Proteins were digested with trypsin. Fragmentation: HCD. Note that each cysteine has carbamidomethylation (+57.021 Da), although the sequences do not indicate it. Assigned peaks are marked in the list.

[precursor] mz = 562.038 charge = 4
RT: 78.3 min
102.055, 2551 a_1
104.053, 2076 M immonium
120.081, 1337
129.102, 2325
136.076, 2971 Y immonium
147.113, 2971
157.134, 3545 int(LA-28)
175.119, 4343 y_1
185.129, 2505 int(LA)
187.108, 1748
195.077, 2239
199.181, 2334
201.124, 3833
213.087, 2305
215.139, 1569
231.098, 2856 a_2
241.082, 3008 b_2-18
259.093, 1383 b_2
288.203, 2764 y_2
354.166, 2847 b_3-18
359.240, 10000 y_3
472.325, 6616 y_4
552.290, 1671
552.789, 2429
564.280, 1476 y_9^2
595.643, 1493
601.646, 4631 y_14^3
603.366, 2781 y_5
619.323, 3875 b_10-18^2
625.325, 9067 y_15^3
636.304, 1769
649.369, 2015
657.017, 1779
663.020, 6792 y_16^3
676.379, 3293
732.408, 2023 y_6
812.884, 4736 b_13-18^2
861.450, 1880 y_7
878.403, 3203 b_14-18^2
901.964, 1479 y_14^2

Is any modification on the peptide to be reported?
Yes, the peptide has deamidation on N9.

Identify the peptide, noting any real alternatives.
EELAYLRKN[+0.9840]HEEEMLALR
Reliability: 99%

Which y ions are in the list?
y1, y2, y3, y4, y5, y6, y7, y9, y14, y15 and y16.

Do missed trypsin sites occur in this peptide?
2 missed, following R7 and K8.

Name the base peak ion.
At m/z 359.240 the ion is y_3, which denotes the last 3 residues (ALR), charge 1+.

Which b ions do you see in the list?
b2.